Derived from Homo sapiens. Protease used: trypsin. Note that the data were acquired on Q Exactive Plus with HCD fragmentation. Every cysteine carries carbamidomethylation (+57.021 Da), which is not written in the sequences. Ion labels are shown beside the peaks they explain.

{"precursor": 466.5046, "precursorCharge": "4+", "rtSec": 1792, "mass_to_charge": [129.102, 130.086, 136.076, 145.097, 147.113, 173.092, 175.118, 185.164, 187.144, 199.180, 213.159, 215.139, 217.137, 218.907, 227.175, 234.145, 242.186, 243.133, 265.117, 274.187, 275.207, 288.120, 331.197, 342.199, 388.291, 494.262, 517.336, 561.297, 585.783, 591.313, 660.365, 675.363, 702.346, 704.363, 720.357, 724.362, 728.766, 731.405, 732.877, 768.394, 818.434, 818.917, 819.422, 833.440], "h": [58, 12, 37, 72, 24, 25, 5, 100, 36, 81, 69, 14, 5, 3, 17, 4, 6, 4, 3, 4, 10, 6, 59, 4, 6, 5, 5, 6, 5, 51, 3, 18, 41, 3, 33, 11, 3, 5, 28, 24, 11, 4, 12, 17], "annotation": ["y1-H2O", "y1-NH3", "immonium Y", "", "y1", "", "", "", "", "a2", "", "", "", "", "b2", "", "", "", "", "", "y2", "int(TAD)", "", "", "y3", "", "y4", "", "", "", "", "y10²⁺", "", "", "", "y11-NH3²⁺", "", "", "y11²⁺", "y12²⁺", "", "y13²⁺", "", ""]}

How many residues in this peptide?
15 amino acid residues.

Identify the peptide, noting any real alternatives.
- LITADQREYQQELKK, 0.99

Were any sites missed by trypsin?
2, namely after R7 and K14.